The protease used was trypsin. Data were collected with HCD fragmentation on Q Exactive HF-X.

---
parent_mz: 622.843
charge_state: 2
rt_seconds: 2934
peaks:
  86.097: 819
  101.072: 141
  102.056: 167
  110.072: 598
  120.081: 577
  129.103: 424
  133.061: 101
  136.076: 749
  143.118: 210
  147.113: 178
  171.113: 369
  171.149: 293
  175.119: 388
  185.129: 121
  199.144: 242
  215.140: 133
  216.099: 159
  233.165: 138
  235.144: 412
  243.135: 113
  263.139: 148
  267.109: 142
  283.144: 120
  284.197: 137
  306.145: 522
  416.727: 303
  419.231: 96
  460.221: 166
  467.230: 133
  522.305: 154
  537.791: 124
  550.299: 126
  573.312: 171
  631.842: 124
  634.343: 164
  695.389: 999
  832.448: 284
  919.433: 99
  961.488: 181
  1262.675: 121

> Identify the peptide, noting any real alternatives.
VALEHPIYFR 99%

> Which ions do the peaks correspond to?
imm. L/I = 86.097, imm. E = 102.056, imm. H = 110.072, imm. F = 120.081, imm. Y = 136.076, a2 = 143.118, b2 = 171.113, y1 = 175.119, internal AL = 185.129, internal LE-CO = 215.140, internal LE = 243.135, internal EH = 267.109, b3 = 284.197, y6^2 = 416.727, a5 = 522.305, y8^2 = 537.791, b5 = 550.299, y9^2 = 573.312, y5 = 695.389, y6 = 832.448, y7 = 961.488

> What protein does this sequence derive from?
Contains domains for prephenate dehydrogenase and nucleoside-diphosphate-sugar epimerases (TyrA/WcaG, D7FTF3), residues 223 to 232.